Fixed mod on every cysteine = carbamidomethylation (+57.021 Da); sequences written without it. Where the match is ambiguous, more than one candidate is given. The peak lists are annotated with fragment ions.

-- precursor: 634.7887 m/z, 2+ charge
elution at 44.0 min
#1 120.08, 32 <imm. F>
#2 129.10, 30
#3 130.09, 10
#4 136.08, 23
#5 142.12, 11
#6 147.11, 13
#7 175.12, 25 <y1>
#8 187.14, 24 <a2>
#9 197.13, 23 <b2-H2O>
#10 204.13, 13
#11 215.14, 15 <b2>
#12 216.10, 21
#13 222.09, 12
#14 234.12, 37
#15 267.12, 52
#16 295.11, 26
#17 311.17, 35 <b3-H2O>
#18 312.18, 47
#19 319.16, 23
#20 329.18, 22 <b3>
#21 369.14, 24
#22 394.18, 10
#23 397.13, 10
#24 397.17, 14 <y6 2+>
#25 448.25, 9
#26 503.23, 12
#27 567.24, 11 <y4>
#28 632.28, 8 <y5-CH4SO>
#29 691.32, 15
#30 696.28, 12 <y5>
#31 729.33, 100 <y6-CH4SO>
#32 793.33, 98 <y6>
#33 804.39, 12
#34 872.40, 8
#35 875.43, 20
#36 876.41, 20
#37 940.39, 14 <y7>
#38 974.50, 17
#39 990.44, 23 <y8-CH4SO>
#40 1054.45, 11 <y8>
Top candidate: LTNFPEMM[+15.9949]NR, 55% or LTNFPEM[+15.9949]MNR, 40%
These differ only in where the modification sits.
Protein match: COP9 signalosome complex subunit 2 (Cops2, P61202)
Location: 82-91
Neutral mass: 1267.563 Da

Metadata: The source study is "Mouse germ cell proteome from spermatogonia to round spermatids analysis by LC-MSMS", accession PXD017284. Sampled organism(s): Mus musculus. The sample: material: male germ cells; fraction: fraction 3. The proteins underwent trypsin digestion. Note that the data were acquired on Q Exactive HF with HCD fragmentation.